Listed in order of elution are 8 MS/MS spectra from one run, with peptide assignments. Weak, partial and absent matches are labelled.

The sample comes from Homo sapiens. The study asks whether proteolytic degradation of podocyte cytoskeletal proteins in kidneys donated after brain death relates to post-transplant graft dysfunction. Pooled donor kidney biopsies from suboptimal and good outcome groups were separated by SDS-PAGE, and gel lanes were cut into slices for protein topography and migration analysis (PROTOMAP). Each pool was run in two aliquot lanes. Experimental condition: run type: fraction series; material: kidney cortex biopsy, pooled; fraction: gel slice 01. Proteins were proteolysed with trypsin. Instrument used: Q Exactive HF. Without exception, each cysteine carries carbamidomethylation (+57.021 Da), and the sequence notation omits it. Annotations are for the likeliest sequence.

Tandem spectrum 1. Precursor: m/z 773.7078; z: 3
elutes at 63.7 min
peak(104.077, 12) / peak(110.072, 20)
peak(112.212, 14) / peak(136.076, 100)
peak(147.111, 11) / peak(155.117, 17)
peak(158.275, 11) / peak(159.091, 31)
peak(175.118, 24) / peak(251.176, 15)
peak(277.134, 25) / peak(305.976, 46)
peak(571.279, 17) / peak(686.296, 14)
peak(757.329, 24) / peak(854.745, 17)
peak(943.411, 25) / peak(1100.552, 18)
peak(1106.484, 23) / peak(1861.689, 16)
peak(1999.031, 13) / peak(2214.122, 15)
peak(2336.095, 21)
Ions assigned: y1 175.118, y4 571.279, y5 686.296, y6 757.329, y7 943.411, y8 1106.484, b10 1100.552, imm H 110.072, imm Y 136.076, imm W 159.091
Assignment: GLALHPQYGYLYWADW[Oxidation]GHR (very low)
Measured neutral mass: 2318.102 Da

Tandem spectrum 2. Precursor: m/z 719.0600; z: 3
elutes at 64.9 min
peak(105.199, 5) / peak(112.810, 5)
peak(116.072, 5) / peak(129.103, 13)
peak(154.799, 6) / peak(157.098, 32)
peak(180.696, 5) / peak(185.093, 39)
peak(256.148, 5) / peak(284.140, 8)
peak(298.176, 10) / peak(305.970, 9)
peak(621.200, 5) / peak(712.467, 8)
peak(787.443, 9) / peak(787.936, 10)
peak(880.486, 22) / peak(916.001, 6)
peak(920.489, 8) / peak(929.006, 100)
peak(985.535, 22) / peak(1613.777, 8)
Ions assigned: y16^2 929.006, y17^2 985.535, b2 185.093, b3 298.176, y16-17^2 920.489, a2 157.098
Assignment: SPLVMDVLNIQGVQRSLER selected as M+1 (low)
Measured neutral mass: 2154.158 Da (M+1 peak)

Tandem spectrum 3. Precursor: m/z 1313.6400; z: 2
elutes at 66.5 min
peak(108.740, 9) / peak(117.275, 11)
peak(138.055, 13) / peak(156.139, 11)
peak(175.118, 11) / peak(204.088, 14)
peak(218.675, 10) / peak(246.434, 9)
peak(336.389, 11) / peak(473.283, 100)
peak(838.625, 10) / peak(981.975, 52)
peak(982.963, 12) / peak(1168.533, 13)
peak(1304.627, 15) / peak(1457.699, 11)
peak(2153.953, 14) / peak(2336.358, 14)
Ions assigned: y1 175.118, y4 473.283, y12 1457.699, y16^2 981.975, b9 1168.533, p-17^2 1304.627
Assignment: VYWVDSRFDYIETVTYDGIQR selected as M+1 (low)
Measured neutral mass: 2625.265 Da (M+1 peak)

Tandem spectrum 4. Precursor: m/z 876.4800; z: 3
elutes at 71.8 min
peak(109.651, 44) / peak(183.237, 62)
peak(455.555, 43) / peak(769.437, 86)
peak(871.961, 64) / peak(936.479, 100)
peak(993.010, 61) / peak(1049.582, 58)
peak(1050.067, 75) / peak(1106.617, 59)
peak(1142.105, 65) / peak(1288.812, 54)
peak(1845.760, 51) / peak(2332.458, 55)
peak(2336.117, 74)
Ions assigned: y6 769.437, y16^2 871.961, y17^2 936.479, y19^2 1049.582
Assignment: ATTAALLLEAQAATGFLVDPVRNQR selected as M+1 (low)
Measured neutral mass: 2626.418 Da (M+1 peak)

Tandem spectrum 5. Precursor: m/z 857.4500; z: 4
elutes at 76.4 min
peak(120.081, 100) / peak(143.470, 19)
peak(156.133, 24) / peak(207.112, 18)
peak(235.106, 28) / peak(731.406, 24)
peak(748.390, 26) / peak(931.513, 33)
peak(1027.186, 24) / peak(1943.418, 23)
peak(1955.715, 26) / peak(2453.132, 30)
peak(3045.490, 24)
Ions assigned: y6 731.406, y8 931.513, y13^2 748.390, b2 235.106, a2 207.112, imm F 120.081
Assignment: FSLASVLRPLQEESIMEKDYSASINSLLER selected as M+1 (low)
Measured neutral mass: 3425.771 Da (M+1 peak)

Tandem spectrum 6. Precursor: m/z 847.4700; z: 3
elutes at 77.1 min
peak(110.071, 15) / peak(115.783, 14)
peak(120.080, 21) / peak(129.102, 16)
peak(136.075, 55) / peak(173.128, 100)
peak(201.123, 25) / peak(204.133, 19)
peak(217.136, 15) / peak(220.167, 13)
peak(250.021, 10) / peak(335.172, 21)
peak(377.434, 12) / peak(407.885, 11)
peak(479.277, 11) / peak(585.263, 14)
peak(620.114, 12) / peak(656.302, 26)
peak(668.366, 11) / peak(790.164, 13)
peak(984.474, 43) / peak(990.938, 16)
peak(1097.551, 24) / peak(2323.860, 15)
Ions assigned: y2 204.133, y3 335.172, y5 585.263, y6 656.302, y9 984.474, y10 1097.551, b2 201.123, y1-18 129.102, a2 173.128, imm Y 136.075
Assignment: SILTTLIQKEESVISLQASYMGK selected as M+1 (high)
Cleavages seen: 7 of 22
Measured neutral mass: 2539.388 Da (M+1 peak)
Order not shown by the fragments: S1-I2, L3-V13, S15-Q17, S19-Y20, G22-K23

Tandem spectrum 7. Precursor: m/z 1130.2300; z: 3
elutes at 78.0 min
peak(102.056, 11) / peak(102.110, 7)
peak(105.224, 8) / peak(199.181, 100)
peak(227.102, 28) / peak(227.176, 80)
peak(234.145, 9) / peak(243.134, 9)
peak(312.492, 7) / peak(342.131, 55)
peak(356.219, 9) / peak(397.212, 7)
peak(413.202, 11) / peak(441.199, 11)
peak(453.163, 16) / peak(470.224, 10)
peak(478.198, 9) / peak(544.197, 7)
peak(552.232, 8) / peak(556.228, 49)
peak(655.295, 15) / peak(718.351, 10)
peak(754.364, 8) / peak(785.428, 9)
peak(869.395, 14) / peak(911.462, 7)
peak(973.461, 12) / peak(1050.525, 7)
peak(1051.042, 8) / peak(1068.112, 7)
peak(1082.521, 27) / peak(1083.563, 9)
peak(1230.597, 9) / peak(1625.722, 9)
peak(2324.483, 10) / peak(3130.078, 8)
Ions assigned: y2 234.145, y3 397.212, y6 785.428, y9 1083.563, y18^2 1082.521, b2 227.176, b3 356.219, y21-17^2 1230.597, a2 199.181, EP internal 227.102, LE internal 243.134, PED internal 342.131, PEDV internal 441.199, PDEK internal 470.224, PEDVD internal 556.228, PEDVDV internal 655.295, imm E 102.056
Assignment: LLEPEDVDVVDPDEKSIM[Oxidation]TYVAQFLQYSK selected as M+1 (moderate); else LLEPEDVDVVDP[Oxidation]DEKSIMTYVAQFLQYSK selected as M+1 (very low)
Measured neutral mass: 3387.668 Da (M+1 peak)

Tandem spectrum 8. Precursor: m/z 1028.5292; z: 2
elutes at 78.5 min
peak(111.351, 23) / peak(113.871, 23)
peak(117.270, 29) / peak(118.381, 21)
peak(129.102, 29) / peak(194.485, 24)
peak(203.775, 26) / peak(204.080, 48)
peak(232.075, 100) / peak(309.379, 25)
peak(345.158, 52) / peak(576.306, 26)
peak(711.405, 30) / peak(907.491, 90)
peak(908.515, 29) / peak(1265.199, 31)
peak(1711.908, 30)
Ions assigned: y5 576.306, y8 907.491, y15 1711.908, b2 232.075, b3 345.158, a2 204.080
Assignment: CAISTENFLIFALSNSLR (low)
Measured neutral mass: 2055.044 Da